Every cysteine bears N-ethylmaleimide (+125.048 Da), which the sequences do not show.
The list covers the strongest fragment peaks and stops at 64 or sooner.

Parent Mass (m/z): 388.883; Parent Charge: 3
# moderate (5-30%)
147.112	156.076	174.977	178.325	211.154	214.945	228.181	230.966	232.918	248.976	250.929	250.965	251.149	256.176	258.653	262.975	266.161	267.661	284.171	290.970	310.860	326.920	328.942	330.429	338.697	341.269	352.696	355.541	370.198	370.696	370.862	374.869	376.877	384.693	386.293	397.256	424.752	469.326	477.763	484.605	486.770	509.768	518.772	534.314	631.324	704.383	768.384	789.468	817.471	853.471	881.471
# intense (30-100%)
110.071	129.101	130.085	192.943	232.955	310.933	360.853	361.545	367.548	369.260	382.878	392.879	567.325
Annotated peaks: immonium H at 110.07, y1-H2O at 129.10, b5-CH4SO at 567.33, y1-NH3 at 130.09, prec-H2O+++ at 382.88, prec-CH4SO+++ at 367.55, b3 at 369.26, b6++ at 384.69, b7-CH4SO at 817.47, b6-CH4SO at 704.38, b5 at 631.32, y2-H2O at 266.16, b7 at 881.47, y2 at 284.17, b6 at 768.38, y4++ at 267.66, y1 at 147.11, y3 at 397.26, b2 at 256.18, a7 at 853.47, a2 at 228.18, b4++ at 258.65, y4 at 534.31, a3 at 341.27, b8++ at 509.77
Peptide matches:
- RVLM[Oxidation]DHIHK (0.99)
Mods: oxidation on M4
Cleavages seen: 7 of 8
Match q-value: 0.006
Observed mass: 1163.627 Da

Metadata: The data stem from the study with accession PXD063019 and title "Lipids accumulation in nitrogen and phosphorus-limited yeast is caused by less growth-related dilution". Organisms in this study: Yarrowia lipolytica and Rhodotorula toruloides. Sample details: strain: IFO0880; material: cells; method: label-free data-dependent acquisition, Orbitrap Fusion Lumos. Proteolysis: trypsin. Precursors were fragmented using HCD.